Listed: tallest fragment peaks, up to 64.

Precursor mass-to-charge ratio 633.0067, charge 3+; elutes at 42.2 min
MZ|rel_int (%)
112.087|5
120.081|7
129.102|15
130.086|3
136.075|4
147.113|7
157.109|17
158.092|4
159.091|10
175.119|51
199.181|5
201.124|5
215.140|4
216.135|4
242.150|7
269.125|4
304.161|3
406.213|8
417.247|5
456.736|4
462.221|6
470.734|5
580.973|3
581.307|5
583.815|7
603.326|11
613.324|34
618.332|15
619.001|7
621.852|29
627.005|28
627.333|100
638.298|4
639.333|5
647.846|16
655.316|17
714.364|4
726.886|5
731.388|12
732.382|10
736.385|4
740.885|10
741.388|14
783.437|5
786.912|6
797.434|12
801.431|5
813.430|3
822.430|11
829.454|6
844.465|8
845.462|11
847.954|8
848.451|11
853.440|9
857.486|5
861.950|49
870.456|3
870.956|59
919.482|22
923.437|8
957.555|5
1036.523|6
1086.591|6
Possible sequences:
* RPATGGDRELLQWLER, 0.99
PTMs: none
Elemental formula: C82H133N27O25
Error: +0.9 ppm
Matched intensity: 74%
Cleavages seen: 13 of 15
Precursor neutral mass: 1895.998 Da
Stretches of unproven order: G5-D7
Labelled peaks: Imm-R-NH3 at 112.087 | y1-H2O at 157.109 | y1-NH3 at 158.092 | Imm-W at 159.091 | y1 at 175.119 | int. LQ at 242.150 | y2 at 304.161 | b8++ at 406.213 | y3 at 417.247 | b9-NH3++ at 462.221 | b9++ at 470.734 | y15+++ at 580.973 | y15+++ isotope at 581.307 | b11++ at 583.815 | y4 at 603.326 | y9++ at 621.852 | p-H2O+++ at 627.005 | p-NH3+++ at 627.333 | b7-NH3 at 638.298 | b12-NH3++ at 639.333 | b12++ at 647.846 | b7 at 655.316 | y5-NH3 at 714.364 | y5 at 731.388 | b13-NH3++ at 732.382 | y12++ at 736.385 | b13++ at 740.885 | b13++ isotope at 741.388 | y13++ at 786.912 | b14++ at 797.434 | y14-H2O++ at 813.430 | y14++ at 822.430 | y6 at 844.465 | b15-NH3++ at 853.440 | b15++ at 861.950 | y15++ at 870.956 | b9-NH3 at 923.437 | y7 at 957.555 | b10-NH3 at 1036.523 | y8 at 1086.591

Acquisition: Conditions of this sample: run type: standard. MS/MS fragmentation: HCD. The sample consists of synthetic peptides.